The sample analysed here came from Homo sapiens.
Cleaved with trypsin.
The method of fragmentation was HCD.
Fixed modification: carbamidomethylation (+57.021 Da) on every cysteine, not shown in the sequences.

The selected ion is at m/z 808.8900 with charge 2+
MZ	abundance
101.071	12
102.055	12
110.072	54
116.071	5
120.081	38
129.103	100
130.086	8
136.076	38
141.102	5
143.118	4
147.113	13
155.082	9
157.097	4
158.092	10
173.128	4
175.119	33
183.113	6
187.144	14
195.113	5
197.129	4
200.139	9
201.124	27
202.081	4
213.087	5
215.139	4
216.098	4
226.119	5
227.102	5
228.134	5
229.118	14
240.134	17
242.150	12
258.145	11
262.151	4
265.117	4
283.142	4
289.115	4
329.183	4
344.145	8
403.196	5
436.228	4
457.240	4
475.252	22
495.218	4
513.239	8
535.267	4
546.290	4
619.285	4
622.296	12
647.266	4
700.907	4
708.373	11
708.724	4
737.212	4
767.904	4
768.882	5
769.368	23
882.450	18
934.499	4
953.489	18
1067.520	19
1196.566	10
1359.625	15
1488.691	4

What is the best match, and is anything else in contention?
KEYENALFSCISR, 0.99

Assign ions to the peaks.
imm(E) = 102.06, imm(F) = 120.08, imm(Y) = 136.08, y1-NH3 = 158.09, y1 = 175.12, b2-H2O = 240.13, b2 = 258.15, y2 = 262.15, b3-H2O = 403.20, y4 = 535.27, y5 = 622.30, b5-NH3 = 647.27, y6 = 769.37, y7 = 882.45, y8 = 953.49, y9 = 1067.52, y10 = 1196.57, y11 = 1359.63, y12 = 1488.69

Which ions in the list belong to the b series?
b2.